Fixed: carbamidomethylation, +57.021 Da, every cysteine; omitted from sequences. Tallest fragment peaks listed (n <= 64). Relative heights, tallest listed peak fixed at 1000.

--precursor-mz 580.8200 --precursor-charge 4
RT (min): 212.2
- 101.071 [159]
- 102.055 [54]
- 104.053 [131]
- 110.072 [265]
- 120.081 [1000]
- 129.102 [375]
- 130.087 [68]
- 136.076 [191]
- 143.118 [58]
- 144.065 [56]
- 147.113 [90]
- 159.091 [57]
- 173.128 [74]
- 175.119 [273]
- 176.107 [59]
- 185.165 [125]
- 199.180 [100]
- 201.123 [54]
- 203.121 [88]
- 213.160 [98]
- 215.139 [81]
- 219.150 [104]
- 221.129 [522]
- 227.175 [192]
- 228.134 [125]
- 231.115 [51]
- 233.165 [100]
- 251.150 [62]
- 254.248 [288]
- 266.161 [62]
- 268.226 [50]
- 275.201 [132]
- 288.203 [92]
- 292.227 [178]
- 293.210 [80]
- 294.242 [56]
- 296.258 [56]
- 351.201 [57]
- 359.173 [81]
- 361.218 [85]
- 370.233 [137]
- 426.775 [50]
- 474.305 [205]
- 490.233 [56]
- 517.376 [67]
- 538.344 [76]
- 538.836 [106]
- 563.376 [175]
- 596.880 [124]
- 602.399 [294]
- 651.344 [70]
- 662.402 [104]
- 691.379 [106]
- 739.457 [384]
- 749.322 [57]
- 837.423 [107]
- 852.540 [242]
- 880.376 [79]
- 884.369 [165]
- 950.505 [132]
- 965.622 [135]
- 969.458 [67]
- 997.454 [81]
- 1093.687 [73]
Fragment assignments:
175.119 y1 +R
361.218 y3 +SV
474.305 y4 +L
602.399 y5 +K
739.457 y6 +H
370.233 y6(2+)
852.540 y7 +L
426.775 y7(2+)
965.622 y8 +L
1093.687 y9 +Q
596.880 y10(2+) +V
662.402 y11(2+) +M
691.379 y17(3+)
884.369 b7
997.454 b8 +L
538.344 y9-H2O(2+)
538.836 y9-NH3(2+)
231.115 b2-H2O
221.129 a2
969.458 a8
173.128 internal-LS-CO
199.180 internal-LL-CO
201.123 internal-LS
227.175 internal-LL
228.134 internal-VQ
251.150 internal-LH
266.161 internal-HK
359.173 internal-MVQ
101.071 imm(Q)
104.053 imm(M)
110.072 imm(H)
120.081 imm(F)
Proposed peptide: TFDRFCGLMVQLLHKLSVR
Reliability: 0.90
Calculated monoisotopic mass: 2319.2344 Da | Explained intensity: 63% | Precursor neutral mass: 2319.251 Da | Order taken from the database: T1-F2, D3-G7, S17-V18

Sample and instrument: The sample is from Homo sapiens. Recorded for this sample: material: peripheral blood mononuclear cells; treatment: inflammatory stimulation; extract: nuclear proteins; method: Q Exactive LC-MS/MS. Cleaved with trypsin. The peptide ions were fragmented by HCD.